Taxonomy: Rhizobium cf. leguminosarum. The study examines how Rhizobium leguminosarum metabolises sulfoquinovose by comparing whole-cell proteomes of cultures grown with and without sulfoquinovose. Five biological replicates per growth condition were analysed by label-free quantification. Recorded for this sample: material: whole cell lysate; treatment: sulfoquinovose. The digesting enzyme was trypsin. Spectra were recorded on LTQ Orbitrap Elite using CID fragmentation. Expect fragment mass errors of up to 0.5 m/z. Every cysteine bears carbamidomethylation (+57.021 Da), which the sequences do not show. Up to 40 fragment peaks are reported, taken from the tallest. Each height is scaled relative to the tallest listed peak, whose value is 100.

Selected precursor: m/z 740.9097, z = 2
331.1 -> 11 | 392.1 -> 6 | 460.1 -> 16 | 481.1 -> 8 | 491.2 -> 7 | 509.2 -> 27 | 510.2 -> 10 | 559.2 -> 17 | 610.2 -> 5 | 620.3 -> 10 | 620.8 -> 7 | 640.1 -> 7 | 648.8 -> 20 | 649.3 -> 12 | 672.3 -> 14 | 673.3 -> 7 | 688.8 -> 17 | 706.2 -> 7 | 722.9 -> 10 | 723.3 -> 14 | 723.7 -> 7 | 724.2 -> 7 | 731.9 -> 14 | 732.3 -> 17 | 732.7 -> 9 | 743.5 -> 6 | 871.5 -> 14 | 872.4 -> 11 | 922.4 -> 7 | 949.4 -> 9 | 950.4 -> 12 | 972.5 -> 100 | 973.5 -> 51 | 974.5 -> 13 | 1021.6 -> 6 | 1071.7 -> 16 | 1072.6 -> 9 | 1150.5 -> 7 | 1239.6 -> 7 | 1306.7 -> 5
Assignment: PSGPAVTQALVEGVR, 99%
Elemental formula: C64H109N19O21
Calculated monoisotopic mass: 1479.8045 Da
Precursor error: +0.2 ppm
Precursor neutral mass: 1479.805 Da
Assignments:
y9: 972.5
y9 isotope: 973.5
b6: 509.2
y13++: 648.8
y5: 559.2
y10: 1071.7
y4: 460.1
parent-H2O++: 731.9
y8: 871.5
y6: 672.3
y3: 331.1
y12++: 620.3
b6 isotope: 510.2
y10 isotope: 1072.6
a6: 481.1
b6-H2O: 491.2
y12: 1239.6
b12: 1150.5
b10: 922.4
y6 isotope: 673.3
y7: 743.5
b5-H2O: 392.1
b11: 1021.6
b7: 610.2
b14: 1306.7